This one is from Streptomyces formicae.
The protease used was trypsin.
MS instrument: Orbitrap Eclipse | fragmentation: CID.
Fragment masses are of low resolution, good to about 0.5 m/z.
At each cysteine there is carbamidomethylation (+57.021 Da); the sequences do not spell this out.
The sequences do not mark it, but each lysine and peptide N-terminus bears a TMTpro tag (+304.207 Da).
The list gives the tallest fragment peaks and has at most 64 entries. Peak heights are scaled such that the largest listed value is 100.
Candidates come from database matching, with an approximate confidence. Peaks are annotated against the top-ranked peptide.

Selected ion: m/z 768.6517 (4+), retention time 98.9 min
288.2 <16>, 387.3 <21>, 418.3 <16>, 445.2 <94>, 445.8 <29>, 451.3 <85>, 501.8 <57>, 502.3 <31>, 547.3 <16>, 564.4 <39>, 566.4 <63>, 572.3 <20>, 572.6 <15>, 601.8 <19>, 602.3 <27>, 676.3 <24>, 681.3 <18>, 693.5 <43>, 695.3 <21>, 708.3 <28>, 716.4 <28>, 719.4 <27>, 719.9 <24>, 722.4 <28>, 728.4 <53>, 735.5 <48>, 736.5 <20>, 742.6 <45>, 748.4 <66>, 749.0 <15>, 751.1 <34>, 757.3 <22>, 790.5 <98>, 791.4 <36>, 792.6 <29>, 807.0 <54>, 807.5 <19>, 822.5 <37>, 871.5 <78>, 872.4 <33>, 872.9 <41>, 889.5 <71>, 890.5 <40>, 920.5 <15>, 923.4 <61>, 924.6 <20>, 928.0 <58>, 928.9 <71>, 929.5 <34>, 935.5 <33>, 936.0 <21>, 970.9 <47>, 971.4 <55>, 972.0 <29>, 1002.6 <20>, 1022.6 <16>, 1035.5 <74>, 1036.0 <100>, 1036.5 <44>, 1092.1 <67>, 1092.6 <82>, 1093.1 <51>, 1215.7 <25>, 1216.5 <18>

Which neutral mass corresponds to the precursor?
3070.578 Da, where the mass equals 4 times (m/z − 1.00728).

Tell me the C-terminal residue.
Arginine [R].

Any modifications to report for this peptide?
Modifications to report: none.

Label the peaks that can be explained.
790.5 is b4 | 1035.5 is y19^2 | 928.9 is b15^2 | 889.5 is b5 | 1092.1 is y20^2 | 923.4 is y8 | 971.4 is y18^2 | 735.5 is y6 | 872.9 is b14^2 | 890.5 is b5 13C | 822.5 is y7 | 791.4 is b4 13C | 935.5 is y17^2 | 1215.7 is y10 | 676.3 is b3 | 757.3 is y13^2 | 387.3 is y3 | 736.5 is y6 13C | 924.6 is y8 13C | 1002.6 is b6 | 572.3 is y5 | 1216.5 is y10 13C | 418.3 is b1 | 288.2 is y2 | 547.3 is b2

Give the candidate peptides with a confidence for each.
1. IEENVLEANDGAALIYETSYNAVIR (99%)

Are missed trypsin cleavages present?
None.